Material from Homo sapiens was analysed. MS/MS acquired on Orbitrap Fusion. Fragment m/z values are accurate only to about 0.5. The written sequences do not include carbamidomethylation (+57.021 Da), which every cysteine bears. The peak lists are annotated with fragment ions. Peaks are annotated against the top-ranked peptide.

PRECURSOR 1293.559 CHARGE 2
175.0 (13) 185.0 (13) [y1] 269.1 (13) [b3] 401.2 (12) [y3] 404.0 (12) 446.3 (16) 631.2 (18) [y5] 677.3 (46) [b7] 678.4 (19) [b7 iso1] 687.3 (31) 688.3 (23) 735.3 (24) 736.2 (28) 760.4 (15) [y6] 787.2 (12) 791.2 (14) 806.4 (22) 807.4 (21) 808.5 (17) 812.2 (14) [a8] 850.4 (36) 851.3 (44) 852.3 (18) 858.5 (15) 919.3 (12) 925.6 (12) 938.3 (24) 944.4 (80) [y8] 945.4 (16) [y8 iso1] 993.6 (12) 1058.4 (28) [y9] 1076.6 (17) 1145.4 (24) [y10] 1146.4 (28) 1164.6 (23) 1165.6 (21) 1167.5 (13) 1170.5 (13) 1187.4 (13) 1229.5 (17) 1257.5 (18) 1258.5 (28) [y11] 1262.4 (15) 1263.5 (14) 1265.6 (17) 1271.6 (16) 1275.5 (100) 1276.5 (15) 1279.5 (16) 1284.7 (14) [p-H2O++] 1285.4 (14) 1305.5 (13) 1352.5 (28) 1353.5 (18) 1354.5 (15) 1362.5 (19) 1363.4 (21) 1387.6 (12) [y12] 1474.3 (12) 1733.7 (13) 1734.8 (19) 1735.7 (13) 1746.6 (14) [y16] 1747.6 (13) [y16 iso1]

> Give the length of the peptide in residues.
24 residues.

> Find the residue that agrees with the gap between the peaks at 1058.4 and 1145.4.
Measured gap 87.0 versus residue mass 87.0: a match to serine (S).

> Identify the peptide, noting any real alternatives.
GPNYTSGYGTNSELSNPSETESER[Label:13C(6)15N(4)] (0.99)

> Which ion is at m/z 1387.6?
m/z: 1387.6 | Ion: y12 | Description: the last 12 residues (ELSNPSETESER), charge 1+

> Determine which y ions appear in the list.
y1, y3, y5, y6, y8, y9, y10, y11, y12 and y16.

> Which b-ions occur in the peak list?
b3 and b7.